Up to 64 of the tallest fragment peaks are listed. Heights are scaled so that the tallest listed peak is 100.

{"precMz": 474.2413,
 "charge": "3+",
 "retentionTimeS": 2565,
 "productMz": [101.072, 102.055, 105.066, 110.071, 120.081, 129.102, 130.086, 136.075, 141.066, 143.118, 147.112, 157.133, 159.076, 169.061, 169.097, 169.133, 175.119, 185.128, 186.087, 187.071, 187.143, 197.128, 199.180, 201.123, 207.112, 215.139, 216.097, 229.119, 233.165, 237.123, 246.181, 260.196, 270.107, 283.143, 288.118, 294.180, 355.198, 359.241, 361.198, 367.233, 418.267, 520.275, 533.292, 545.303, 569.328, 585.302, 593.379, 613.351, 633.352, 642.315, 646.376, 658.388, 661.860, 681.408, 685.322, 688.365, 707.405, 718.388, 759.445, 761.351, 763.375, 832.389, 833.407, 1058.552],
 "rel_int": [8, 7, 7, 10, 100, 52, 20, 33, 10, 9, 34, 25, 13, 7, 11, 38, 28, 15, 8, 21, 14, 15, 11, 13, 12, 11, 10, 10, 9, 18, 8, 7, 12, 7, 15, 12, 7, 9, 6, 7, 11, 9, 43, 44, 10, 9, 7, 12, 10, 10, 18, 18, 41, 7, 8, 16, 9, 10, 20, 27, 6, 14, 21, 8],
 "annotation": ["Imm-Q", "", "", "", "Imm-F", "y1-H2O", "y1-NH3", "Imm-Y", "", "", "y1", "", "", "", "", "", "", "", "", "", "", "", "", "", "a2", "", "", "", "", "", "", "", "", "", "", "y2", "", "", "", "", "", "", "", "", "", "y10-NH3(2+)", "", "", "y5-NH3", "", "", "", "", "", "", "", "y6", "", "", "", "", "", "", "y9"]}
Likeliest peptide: FSQSTYGDKLFK, 90%
Molecular formula: C66H97N15O20; Bonds covered: 4 of 11; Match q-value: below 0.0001; Measured neutral mass: 1419.702 Da

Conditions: organism=Nasonia vitripennis. Proteolysis: trypsin. Tandem mass spectra were obtained on Q Exactive HF.